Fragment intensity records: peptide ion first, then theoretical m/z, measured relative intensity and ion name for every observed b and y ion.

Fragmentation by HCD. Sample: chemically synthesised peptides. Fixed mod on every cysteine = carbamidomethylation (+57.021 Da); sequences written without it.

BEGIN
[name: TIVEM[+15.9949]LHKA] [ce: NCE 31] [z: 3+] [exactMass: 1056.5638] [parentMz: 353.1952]
178.108;20 <y(3) 2+>
215.139;299 <b(2)>
218.150;687 <y(2)>
308.168;114 <y(5) 2+>
355.209;999 <y(3)>
372.689;143 <y(6) 2+>
422.223;333 <y(7) 2+>
468.293;360 <y(4)>
615.328;572 <y(5)>
744.371;799 <y(6)>
843.439;119 <y(7)>
END

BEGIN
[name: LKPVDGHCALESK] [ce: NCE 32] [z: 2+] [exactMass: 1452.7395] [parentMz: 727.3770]
147.113;58 <y(1)>
234.145;213 <y(2)>
242.186;140 <b(2)>
363.187;43 <y(3)>
451.213;15 <y(8) 2+>
476.271;23 <y(4)>
508.727;64 <y(9) 2+>
547.309;23 <y(5)>
558.261;43 <y(10) 2+>
606.788;999 <y(11) 2+>
670.835;65 <y(12) 2+>
707.339;77 <y(6)>
844.398;38 <y(7)>
901.420;138 <y(8)>
1016.447;173 <y(9)>
1115.515;39 <y(10)>
1212.568;470 <y(11)>
1220.609;35 <b(11)>
1307.641;11 <b(12)>
END

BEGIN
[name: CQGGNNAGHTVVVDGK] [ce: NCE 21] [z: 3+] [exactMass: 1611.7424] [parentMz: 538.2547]
147.113;14 <y(1)>
204.134;255 <y(2)>
289.096;243 <b(2)>
319.161;13 <y(3)>
346.118;15 <b(3)>
427.740;42 <y(8) 2+>
448.675;72 <b(9) 2+>
456.251;41 <y(9) 2+>
491.769;34 <y(10) 2+>
499.199;19 <b(10) 2+>
517.298;21 <y(5)>
598.267;68 <b(12) 2+>
605.812;19 <y(12) 2+>
634.323;68 <y(13) 2+>
647.802;16 <b(13) 2+>
662.834;999 <y(14) 2+>
705.315;305 <b(14) 2+>
717.414;66 <y(7)>
726.863;22 <y(15) 2+>
911.495;21 <y(9)>
END

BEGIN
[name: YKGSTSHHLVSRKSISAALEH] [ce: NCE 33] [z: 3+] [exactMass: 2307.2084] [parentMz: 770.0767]
156.077;999 <y(1)>
285.119;110 <y(2)>
292.166;68 <b(2)>
398.203;46 <y(3)>
540.278;34 <y(5)>
556.315;31 <y(10) 2+>
599.831;27 <y(11) 2+>
627.310;38 <y(6)>
705.907;33 <y(13) 2+>
741.402;37 <b(13) 2+>
774.436;109 <y(14) 2+>
842.966;53 <y(15) 2+>
898.417;36 <b(8)>
920.495;39 <b(17) 2+>
937.006;54 <y(17) 2+>
956.013;146 <b(18) 2+>
980.522;70 <y(18) 2+>
1009.032;429 <y(19) 2+>
1011.501;35 <b(9)>
1012.555;144 <b(19) 2+>
1077.077;242 <b(20) 2+>
END

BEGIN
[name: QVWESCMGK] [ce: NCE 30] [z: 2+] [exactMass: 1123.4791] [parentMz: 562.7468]
147.113;196 <y(1)>
204.134;266 <y(2)>
228.134;149 <b(2)>
335.175;127 <y(3)>
414.214;20 <b(3)>
449.183;81 <y(7) 2+>
495.205;145 <y(4)>
582.237;675 <y(5)>
711.280;561 <y(6)>
897.359;999 <y(7)>
996.428;88 <y(8)>
END

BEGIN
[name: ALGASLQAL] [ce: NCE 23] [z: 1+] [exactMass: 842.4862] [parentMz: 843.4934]
132.102;12 <y(1)>
185.128;6 <b(2)>
242.150;86 <b(3)>
313.187;171 <b(4)>
331.198;239 <y(3)>
400.219;251 <b(5)>
444.282;145 <y(4)>
513.303;455 <b(6)>
531.314;126 <y(5)>
602.351;44 <y(6)>
641.362;912 <b(7)>
659.372;214 <y(7)>
712.399;999 <b(8)>
772.456;15 <y(8)>
END

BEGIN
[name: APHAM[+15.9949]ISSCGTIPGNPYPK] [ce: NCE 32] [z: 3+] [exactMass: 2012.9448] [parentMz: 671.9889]
147.113;34 <y(1)>
169.097;11 <b(2)>
244.166;120 <y(2)>
306.156;13 <b(3)>
362.676;13 <b(7) 2+>
377.193;16 <b(4)>
386.703;271 <y(7) 2+>
406.192;11 <b(8) 2+>
443.245;12 <y(8) 2+>
486.207;14 <b(9) 2+>
504.282;107 <y(4)>
524.229;38 <b(5)>
565.242;62 <b(11) 2+>
618.325;32 <y(5)>
637.313;64 <b(6)>
675.346;75 <y(6)>
724.345;47 <b(7)>
772.399;999 <y(7)>
811.377;50 <b(8)>
885.483;45 <y(8)>
971.407;37 <b(9)>
986.531;17 <y(9)>
1028.429;42 <b(10)>
1043.552;22 <y(10)>
1129.476;108 <b(11)>
1242.561;26 <b(12)>
END

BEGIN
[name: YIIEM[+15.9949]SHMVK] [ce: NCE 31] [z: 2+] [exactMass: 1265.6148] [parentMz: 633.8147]
147.113;142 <y(1)>
246.181;106 <y(2)>
277.155;655 <b(2)>
374.678;13 <y(6) 2+>
377.222;75 <y(3)>
390.239;44 <b(3)>
439.199;66 <y(7) 2+>
495.741;372 <y(8) 2+>
514.281;95 <y(4)>
519.281;16 <b(4)>
552.283;111 <y(9) 2+>
601.313;154 <y(5)>
748.348;196 <y(6)>
877.391;514 <y(7)>
890.408;33 <b(7)>
990.475;999 <y(8)>
1021.448;49 <b(8)>
1103.559;59 <y(9)>
1120.517;45 <b(9)>
END

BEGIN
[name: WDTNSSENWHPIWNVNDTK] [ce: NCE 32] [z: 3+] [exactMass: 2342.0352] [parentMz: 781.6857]
147.113;198 <y(1)>
248.160;753 <y(2)>
302.114;381 <b(2)>
363.187;145 <y(3)>
403.161;103 <b(3)>
477.230;281 <y(4)>
517.204;34 <b(4)>
543.783;129 <y(9) 2+>
576.299;127 <y(5)>
604.236;39 <b(5)>
690.342;217 <y(6)>
705.352;20 <y(11) 2+>
762.373;72 <y(12) 2+>
820.311;15 <b(7)>
826.894;60 <y(13) 2+>
870.410;86 <y(14) 2+>
876.421;341 <y(7)>
913.926;142 <y(15) 2+>
934.354;34 <b(8)>
970.948;83 <y(16) 2+>
989.505;95 <y(8)>
1021.472;123 <y(17) 2+>
1078.985;90 <y(18) 2+>
1086.558;999 <y(9)>
1223.617;139 <y(10)>
1257.492;8 <b(10)>
1467.629;16 <b(12)>
1523.739;16 <y(12)>
END